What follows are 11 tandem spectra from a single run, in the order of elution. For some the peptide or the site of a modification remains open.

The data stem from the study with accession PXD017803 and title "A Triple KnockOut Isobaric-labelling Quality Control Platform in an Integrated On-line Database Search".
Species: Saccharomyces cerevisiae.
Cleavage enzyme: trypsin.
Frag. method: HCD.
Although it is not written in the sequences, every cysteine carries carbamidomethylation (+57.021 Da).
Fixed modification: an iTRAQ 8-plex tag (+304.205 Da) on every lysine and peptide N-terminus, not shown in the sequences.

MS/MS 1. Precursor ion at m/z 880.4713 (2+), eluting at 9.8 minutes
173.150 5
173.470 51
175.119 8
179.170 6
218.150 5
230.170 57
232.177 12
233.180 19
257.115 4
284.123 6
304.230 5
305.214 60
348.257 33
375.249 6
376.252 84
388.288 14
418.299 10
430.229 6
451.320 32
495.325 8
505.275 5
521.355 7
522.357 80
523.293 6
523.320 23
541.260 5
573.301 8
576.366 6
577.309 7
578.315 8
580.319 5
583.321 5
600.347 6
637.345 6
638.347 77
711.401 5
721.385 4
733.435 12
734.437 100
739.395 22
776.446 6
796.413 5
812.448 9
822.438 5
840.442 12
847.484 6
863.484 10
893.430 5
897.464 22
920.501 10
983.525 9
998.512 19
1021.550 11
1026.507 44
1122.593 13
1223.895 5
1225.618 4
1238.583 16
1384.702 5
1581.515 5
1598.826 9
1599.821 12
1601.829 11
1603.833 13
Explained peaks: 451.320: y1+, 522.357: y2+, 734.437: y4+, 863.484: y5+, 920.501: y6+, 1021.550: y7+, 1122.593: y8+, 1384.702: y10+, 376.252: b1+, 523.320: b2+, 638.347: b3+, 739.395: b4+, 840.442: b5+, 897.464: b6+, 1026.507: b7+, 1238.583: b9+, 721.385: b4-H2O+, 822.438: b5-H2O+, 348.257: a1+, 495.325: a2+, 711.401: a4+, 812.448: a5+, 998.512: a7+, 284.123: int(GEP), 305.214: whole tag
Suggested sequence: AFDTTGEPDAK (99%)
Theoretical neutral mass: 1758.9250 Da
Mass error: +1.8 ppm
Intensity explained: 65%
Stretches of unproven order: P8-D9

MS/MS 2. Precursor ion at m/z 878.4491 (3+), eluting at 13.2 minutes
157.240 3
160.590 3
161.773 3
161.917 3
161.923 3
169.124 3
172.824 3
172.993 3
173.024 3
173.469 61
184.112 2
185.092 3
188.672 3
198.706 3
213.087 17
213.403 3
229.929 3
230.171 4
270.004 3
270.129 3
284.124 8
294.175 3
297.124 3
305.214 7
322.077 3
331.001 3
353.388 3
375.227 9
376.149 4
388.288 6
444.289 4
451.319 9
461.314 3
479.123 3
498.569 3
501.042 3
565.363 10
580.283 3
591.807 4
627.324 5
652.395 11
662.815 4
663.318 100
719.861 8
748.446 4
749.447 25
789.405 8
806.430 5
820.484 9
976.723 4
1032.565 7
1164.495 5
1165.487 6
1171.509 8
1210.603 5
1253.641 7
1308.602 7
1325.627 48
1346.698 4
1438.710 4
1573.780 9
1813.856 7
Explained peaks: 451.319: y1+, 565.363: y2+, 652.395: y3+, 749.447: y4+, 375.227: y4++, 820.484: y5+, 1032.565: y7+, 461.314: b1+, 806.430: b4+, 1210.603: b7+, 1325.627: b8+, 663.318: b8++, 1438.710: b9+, 719.861: b9++, 1813.856: b12+, 789.405: b4-NH3+, 1308.602: b8-NH3+, 185.092: int(PS), 213.087: int(PD), 284.124: int(PDA), 376.149: int(YPD), 305.214: whole tag
Suggested sequence: RSEEFQEDIYPDAPSNK (99%)
Theoretical neutral mass: 2632.3230 Da
Mass error: +0.9 ppm
Intensity explained: 60%
Stretches of unproven order: S2-E4, F5-E7, P11-D12

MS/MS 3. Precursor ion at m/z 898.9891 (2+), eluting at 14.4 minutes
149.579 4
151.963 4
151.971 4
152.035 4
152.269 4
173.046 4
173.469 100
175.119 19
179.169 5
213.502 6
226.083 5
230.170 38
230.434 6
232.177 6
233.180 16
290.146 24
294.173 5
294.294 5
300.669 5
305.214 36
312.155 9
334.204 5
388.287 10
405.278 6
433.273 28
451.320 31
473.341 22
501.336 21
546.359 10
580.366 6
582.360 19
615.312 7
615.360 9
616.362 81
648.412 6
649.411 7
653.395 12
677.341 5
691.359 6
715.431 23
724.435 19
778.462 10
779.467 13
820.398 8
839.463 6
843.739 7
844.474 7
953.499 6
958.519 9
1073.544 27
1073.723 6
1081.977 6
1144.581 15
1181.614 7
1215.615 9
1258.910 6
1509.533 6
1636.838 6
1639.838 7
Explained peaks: 451.320: y1+, 582.360: y2+, 653.395: y3+, 724.435: y4+, 839.463: y5+, 953.499: y6+, 1181.614: y8+, 501.336: b2+, 616.362: b3+, 715.431: b4+, 844.474: b5+, 958.519: b6+, 1073.544: b7+, 1144.581: b8+, 1215.615: b9+, 473.341: a2+, 305.214: whole tag
Suggested sequence: PVDVENDAAMK (99%)
Theoretical neutral mass: 1795.9600 Da
Mass error: +2.1 ppm
Intensity explained: 43%
Stretches of unproven order: P1-V2

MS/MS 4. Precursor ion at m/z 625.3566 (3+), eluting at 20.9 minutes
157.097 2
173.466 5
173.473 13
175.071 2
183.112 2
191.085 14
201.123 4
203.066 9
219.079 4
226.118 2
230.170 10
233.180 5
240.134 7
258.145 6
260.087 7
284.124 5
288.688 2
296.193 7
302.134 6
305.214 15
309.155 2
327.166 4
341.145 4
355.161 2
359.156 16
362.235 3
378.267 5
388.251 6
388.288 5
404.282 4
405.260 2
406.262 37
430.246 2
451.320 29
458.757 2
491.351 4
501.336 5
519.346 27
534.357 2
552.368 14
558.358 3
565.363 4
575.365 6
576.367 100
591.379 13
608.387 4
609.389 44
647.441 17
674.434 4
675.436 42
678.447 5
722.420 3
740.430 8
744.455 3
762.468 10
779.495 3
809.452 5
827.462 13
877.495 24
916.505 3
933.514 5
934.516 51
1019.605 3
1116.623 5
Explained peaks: 451.320: y1+, 552.368: y2+, 609.389: y3+, 740.430: y4+, 827.462: y5+, 406.262: b1+, 519.346: b2+, 576.367: b3+, 675.436: b4+, 762.468: b5+, 877.495: b6+, 934.516: b7+, 534.357: y2-H2O+, 591.379: y3-H2O+, 296.193: y3-H2O++, 722.420: y4-H2O+, 809.452: y5-H2O+, 501.336: b2-H2O+, 558.358: b3-H2O+, 744.455: b5-H2O+, 916.505: b7-H2O+, 1116.623: b9-H2O+, 378.267: a1+, 491.351: a2+, 647.441: a4+, 157.097: int(GV), 175.071: int(SD-CO), 183.112: int(IS-H2O), 191.085: int(SM-CO), 201.123: int(IS), 203.066: int(SD), 219.079: int(SM), 240.134: int(GIS-H2O), 258.145: int(GIS), 260.087: int(SDG), 284.124: int(VSD-H2O), 302.134: int(VSD), 359.156: int(GVSD), 305.214: whole tag
Suggested sequence: TIGVSDGISMGTK (99%)
Theoretical neutral mass: 1873.0440 Da
Mass error: +2.1 ppm
Intensity explained: 84%
Termini: one end was not made by the enzyme
Stretches of unproven order: none

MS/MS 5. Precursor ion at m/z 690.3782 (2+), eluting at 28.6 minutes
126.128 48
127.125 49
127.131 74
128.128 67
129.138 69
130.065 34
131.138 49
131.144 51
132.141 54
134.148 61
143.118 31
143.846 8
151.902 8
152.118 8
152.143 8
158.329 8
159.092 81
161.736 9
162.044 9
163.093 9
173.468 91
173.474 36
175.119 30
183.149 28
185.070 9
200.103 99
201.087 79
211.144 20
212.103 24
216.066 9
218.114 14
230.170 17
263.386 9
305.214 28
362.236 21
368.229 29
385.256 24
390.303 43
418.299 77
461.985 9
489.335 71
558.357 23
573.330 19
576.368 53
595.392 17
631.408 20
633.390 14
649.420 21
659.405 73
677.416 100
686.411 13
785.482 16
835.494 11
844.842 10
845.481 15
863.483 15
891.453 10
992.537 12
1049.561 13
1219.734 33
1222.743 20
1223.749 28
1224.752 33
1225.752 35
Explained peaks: 218.114: y2+, 418.299: b1+, 489.335: b2+, 576.368: b3+, 677.416: b4+, 992.537: b6+, 1049.561: b7+, 200.103: y2-H2O+, 201.087: y2-NH3+, 558.357: b3-H2O+, 659.405: b4-H2O+, 845.481: b5-H2O+, 390.303: a1+, 649.420: a4+, 159.092: imm. W, 305.214: whole tag
Suggested sequence: IASTWEGIQA (99%)
Theoretical neutral mass: 1378.7399 Da
Mass error: +1.4 ppm
Intensity explained: 38%
Termini: one end was not made by the enzyme
Stretches of unproven order: W5-E6, Q9-A10

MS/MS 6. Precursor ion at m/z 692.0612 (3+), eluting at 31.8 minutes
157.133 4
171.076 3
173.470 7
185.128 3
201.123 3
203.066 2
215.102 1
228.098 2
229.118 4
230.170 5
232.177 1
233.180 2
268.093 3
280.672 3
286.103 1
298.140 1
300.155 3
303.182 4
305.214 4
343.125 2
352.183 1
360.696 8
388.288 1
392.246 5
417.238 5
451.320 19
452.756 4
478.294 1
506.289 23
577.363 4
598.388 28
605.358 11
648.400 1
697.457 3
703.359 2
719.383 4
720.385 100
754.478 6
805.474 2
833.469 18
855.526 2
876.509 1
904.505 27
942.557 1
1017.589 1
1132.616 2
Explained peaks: 451.320: y1+, 598.388: y2+, 697.457: y3+, 754.478: y4+, 855.526: y5+, 942.557: y6+, 392.246: b1+, 506.289: b2+, 605.358: b3+, 720.385: b4+, 833.469: b5+, 904.505: b6+, 1017.589: b7+, 1132.616: b8+, 703.359: b4-NH3+, 478.294: a2+, 577.363: a3+, 805.474: a5+, 876.509: a6+, 157.133: int(IA-CO), 185.128: int(IA), 201.123: int(DI-CO), 203.066: int(DS), 215.102: int(VD), 229.118: int(DI), 300.155: int(DIA), 305.214: whole tag
Suggested sequence: SNVDIAIDSTGVFK (99%)
Theoretical neutral mass: 2073.1567 Da
Mass error: +2.4 ppm
Intensity explained: 83%
Termini: one end was not made by the enzyme
Stretches of unproven order: none

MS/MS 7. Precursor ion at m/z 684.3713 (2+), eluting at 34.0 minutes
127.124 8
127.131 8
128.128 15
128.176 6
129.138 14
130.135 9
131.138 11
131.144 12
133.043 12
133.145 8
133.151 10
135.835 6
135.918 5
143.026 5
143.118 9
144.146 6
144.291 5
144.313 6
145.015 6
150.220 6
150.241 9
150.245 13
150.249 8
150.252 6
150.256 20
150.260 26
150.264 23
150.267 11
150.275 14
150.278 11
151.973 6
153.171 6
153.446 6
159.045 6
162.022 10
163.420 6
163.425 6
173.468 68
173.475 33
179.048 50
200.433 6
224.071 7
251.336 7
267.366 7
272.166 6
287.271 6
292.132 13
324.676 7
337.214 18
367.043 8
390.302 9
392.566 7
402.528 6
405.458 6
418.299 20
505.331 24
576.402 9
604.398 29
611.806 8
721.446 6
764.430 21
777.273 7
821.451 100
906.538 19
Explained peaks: 179.048: y1+, 292.132: y2+, 418.299: b1+, 505.331: b2+, 604.398: b3+, 764.430: b4+, 821.451: b5+, 390.302: a1+, 576.402: a3+, 133.043: imm. C(cam)
Suggested sequence: LSVCGIAAIC (99%)
Theoretical neutral mass: 1366.7255 Da
Mass error: +1.8 ppm
Intensity explained: 33%
Termini: one end was not made by the enzyme
Stretches of unproven order: I6-A8

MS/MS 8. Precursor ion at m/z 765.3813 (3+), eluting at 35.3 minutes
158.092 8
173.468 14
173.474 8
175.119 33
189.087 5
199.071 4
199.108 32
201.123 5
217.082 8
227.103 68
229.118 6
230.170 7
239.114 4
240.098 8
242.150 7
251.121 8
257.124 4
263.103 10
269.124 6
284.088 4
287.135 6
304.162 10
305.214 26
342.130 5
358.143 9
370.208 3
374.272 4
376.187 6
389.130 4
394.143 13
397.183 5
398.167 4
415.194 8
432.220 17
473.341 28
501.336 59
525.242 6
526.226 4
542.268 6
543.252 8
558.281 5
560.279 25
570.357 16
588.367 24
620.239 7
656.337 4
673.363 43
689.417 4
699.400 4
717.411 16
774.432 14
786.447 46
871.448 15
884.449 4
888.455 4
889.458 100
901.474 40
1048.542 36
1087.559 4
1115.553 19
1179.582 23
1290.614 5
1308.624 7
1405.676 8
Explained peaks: 175.119: y1+, 304.162: y2+, 432.220: y3+, 560.279: y4+, 673.363: y5+, 786.447: y6+, 901.474: y7+, 1048.542: y8+, 1179.582: y9+, 1308.624: y10+, 1405.676: y11+, 501.336: b2+, 588.367: b3+, 717.411: b4+, 774.432: b5+, 889.458: b6+, 1115.553: b8+, 158.092: y1-NH3+, 287.135: y2-NH3+, 415.194: y3-NH3+, 542.268: y4-H2O+, 543.252: y4-NH3+, 656.337: y5-NH3+, 884.449: y7-NH3+, 1290.614: y10-H2O+, 570.357: b3-H2O+, 699.400: b4-H2O+, 871.448: b6-H2O+, 374.272: a1+, 473.341: a2+, 689.417: a4+, 1087.559: a8+, 189.087: int(SE-CO), 199.071: int(SE-H2O), 199.108: int(PE-CO), 201.123: int(DI-CO), 217.082: int(SE), 227.103: int(PE), 229.118: int(DI), 242.150: int(LQ), 257.124: int(QQ), 263.103: int(FD), 342.130: int(DPE), 358.143: int(PEM), 370.208: int(LQQ), 376.187: int(FDI), 389.130: int(SEGD), 394.143: int(MFD), 620.239: int(PEMFD), 305.214: whole tag
Suggested sequence: PVSEGDPEMFDILQQER (99%)
Theoretical neutral mass: 2293.1203 Da
Mass error: +0.8 ppm
Intensity explained: 91%
Stretches of unproven order: P1-V2

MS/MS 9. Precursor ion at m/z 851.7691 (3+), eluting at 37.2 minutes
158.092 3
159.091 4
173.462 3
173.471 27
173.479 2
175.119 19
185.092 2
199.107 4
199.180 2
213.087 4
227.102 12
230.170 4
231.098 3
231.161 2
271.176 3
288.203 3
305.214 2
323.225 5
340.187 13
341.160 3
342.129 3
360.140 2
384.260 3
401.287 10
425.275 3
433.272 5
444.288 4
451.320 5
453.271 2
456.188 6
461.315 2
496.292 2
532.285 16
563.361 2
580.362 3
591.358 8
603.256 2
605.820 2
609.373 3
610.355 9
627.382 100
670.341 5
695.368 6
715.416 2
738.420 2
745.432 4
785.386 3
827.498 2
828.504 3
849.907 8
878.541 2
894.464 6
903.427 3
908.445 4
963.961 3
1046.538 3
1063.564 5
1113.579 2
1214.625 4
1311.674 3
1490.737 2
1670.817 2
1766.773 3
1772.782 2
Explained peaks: 175.119: y1+, 288.203: y2+, 401.287: y3+, 627.382: y5+, 1113.579: y9+, 1214.625: y10+, 1490.737: y12+, 461.315: b1+, 231.161: b1++, 1063.564: b6+, 532.285: b6++, 605.820: b7++, 670.341: b8++, 785.386: b10++, 849.907: b11++, 963.961: b13++, 158.092: y1-NH3+, 271.176: y2-NH3+, 384.260: y3-NH3+, 609.373: y5-H2O+, 610.355: y5-NH3+, 591.358: b2-NH3+, 745.432: b4-NH3+, 1046.538: b6-NH3+, 185.092: int(DP-CO), 199.107: int(PE-CO), 213.087: int(DP), 227.102: int(PE), 231.098: int(ET), 340.187: int(PEL), 341.160: int(PGW), 342.129: int(DPE), 360.140: int(ETE), 453.271: int(PELL), 456.188: int(PGWD), 603.256: int(PGWDF), 159.091: imm. W, 305.214: whole tag
Suggested sequence: RFPGWDFETEEIDPELLR (99%)
Theoretical neutral mass: 2552.2854 Da
Mass error: +0.0 ppm
Intensity explained: 73%
Termini: one end was not made by the enzyme
Stretches of unproven order: F2-D6, I12-D13, P14-E15

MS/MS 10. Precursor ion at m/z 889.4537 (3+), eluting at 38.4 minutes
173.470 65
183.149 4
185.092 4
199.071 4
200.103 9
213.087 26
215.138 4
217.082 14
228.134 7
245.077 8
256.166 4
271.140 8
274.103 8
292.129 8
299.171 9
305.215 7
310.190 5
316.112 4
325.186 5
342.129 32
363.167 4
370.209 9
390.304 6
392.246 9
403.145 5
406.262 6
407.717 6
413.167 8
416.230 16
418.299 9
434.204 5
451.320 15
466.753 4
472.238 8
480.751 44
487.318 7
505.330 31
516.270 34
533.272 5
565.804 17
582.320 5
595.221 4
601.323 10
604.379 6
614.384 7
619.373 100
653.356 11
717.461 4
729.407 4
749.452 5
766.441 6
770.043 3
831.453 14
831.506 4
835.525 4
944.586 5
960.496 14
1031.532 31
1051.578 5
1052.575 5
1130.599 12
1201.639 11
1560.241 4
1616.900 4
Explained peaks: 392.246: b1+, 505.330: b2+, 619.373: b3+, 831.453: b5+, 960.496: b6+, 1031.532: b7+, 1130.599: b8+, 1201.639: b9+, 217.082: y2-H2O+, 487.318: b2-H2O+, 200.103: int(GAA), 256.166: int(AAI), 271.140: int(QAA), 274.103: int(TGD), 292.129: int(AYG), 299.171: int(AVQ), 316.112: int(DEA), 325.186: int(INP), 342.129: int(PDE), 363.167: int(AYGA), 370.209: int(AAVQ), 403.145: int(TGDE), 413.167: int(PDEA), 305.215: whole tag
Suggested sequence: SINPDEAVAYGAAVQAAILTGDES (90%)
Theoretical neutral mass: 2665.3390 Da
Mass error: +0.1 ppm
Intensity explained: 48%
Termini: one end was not made by the enzyme
Stretches of unproven order: P4-D5, Y10-S24

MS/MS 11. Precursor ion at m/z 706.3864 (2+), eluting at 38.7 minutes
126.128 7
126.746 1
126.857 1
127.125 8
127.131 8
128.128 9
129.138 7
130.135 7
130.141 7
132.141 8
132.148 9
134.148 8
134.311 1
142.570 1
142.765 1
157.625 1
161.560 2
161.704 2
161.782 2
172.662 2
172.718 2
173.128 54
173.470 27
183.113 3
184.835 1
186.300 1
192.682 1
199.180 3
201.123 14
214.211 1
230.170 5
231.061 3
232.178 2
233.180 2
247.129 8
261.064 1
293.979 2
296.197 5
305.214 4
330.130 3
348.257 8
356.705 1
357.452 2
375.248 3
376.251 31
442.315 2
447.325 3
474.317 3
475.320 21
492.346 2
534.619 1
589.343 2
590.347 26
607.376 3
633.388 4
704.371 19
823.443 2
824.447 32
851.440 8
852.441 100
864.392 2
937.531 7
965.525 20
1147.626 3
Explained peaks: 247.129: y2+, 376.251: b1+, 475.320: b2+, 590.347: b3+, 852.441: b5+, 965.525: b6+, 1147.626: b8-H2O+, 348.257: a1+, 447.325: a2+, 824.447: a5+, 937.531: a6+, 173.128: int(IS-CO), 183.113: int(IS-H2O), 201.123: int(IS), 231.061: int(DD), 330.130: int(VDD), 305.214: whole tag
Suggested sequence: AVDDFLISLD (50%); alternatively AVDDFLLSLD (50%)
Mass alone cannot separate the I and L versions.